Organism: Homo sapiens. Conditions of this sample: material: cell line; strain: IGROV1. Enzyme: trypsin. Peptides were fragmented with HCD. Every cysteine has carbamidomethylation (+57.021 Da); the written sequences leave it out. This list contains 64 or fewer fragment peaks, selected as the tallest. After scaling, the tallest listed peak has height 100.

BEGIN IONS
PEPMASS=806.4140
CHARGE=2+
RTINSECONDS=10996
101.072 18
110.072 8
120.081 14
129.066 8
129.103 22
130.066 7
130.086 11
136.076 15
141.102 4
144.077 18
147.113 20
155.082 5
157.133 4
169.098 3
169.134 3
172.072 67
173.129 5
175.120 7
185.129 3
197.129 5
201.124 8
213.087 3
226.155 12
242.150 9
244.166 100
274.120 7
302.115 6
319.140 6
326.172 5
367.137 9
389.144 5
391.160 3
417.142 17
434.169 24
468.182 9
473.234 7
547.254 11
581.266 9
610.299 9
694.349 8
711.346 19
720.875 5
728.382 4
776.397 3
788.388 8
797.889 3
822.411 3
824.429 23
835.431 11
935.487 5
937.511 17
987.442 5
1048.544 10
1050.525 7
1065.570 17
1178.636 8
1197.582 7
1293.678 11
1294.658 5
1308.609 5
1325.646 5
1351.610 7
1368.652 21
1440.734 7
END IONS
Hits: {"[Carbamyl]-QFDIQLLTHNDPK": "99%"}
PTMs: carbamylation on the N-terminus
Error: +5.1 ppm
Matched intensity: 76%
From protein: Glutamate--cysteine ligase regulatory subunit (GCLM, P48507)
Residues: 206-218
Protein's organism: Homo sapiens
Identified fragments: 147.11: y1, 244.17: y2, 473.23: y4, 610.30: y5, 711.35: y6, 824.43: y7, 937.51: y8, 1065.57: y9, 1178.64: y10, 1293.68: y11, 1440.73: y12, 720.88: y12(2+), 172.07: b1, 319.14: b2, 434.17: b3, 547.25: b4, 788.39: b6, 1368.65: b11, 129.10: y1-H2O, 130.09: y1-NH3, 226.16: y2-H2O, 1048.54: y9-NH3, 302.12: b2-NH3, 417.14: b3-NH3, 1351.61: b11-NH3, 144.08: a1, 797.89: prec-NH3(2+), 213.09: internal-DP, 242.15: internal-IQ, 367.14: internal-HND, 468.18: internal-THND, 101.07: immonium Q, 110.07: immonium H, 120.08: immonium F